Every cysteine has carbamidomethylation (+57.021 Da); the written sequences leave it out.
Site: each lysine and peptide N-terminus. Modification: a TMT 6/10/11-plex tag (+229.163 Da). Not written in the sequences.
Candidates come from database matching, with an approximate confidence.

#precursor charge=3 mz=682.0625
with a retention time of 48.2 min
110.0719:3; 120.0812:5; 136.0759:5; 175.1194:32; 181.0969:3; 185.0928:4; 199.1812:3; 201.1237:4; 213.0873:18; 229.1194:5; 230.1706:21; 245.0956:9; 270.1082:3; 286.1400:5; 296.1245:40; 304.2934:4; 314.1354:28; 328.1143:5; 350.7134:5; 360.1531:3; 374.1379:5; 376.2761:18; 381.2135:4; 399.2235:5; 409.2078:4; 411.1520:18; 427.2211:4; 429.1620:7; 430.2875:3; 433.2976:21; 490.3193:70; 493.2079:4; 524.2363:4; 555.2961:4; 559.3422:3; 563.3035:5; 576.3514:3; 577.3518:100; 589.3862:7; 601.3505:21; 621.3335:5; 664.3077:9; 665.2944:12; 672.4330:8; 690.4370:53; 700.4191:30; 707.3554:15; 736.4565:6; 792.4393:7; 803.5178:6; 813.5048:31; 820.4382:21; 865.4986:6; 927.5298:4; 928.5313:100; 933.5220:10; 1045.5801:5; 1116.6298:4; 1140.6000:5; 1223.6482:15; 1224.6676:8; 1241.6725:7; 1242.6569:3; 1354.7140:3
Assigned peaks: y1 +K (376.2761), y2 +G (433.2976), y3 +G (490.3193), y4 +S (577.3518), y5 +I (690.4370), y6 +I (803.5178), b2 +SL (430.2875), b4 +GN (601.3505), b5 +V (700.4191), b6 +I (813.5048), b7 +D (928.5313), y4-H2O (559.3422), b10-H2O (1223.6482), internal-DP-CO (185.0928), internal-IS (201.1237), internal-DP (213.0873), internal-ID (229.1194), internal-PDT-H2O (296.1245), internal-PDT (314.1354), internal-DPD (328.1143), internal-PDTI (427.2211), internal-DPDT (429.1620), tag ion (230.1706)
Assignment: SLGNVIDPDTIISGGK
Conf.: very strong, 99%
Close rivals: nothing close
Monoisotopic mass: 2043.1618 Da
Matched intensity: 68%
Bonds covered: 11 of 15
Species: Rattus norvegicus
Neutral mass: 2043.166 Da
Residues the ladder does not order: S1-L2, G3-N4, P8-T10
Probably co-isolated: AFDSGIIPM(+15.99)EFVNK, charge 3, m/z 681.37; its peaks: b3 (563.3035), y3 (589.3862), b5 (707.3554), y4 (736.4565), b6 (820.4382), y5 (865.4986), b7 (933.5220)

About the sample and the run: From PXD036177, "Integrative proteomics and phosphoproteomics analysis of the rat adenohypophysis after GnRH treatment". The sample was obtained from Rattus norvegicus. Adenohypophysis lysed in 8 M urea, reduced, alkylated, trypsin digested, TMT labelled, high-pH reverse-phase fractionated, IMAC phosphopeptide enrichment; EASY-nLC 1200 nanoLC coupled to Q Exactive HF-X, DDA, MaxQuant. Sample conditions: material: adenohypophysis; multiplexed conditions: negative control and GnRH (gonadorelin) treated. Enzyme used for proteolysis: trypsin. Precursor fragmentation: HCD.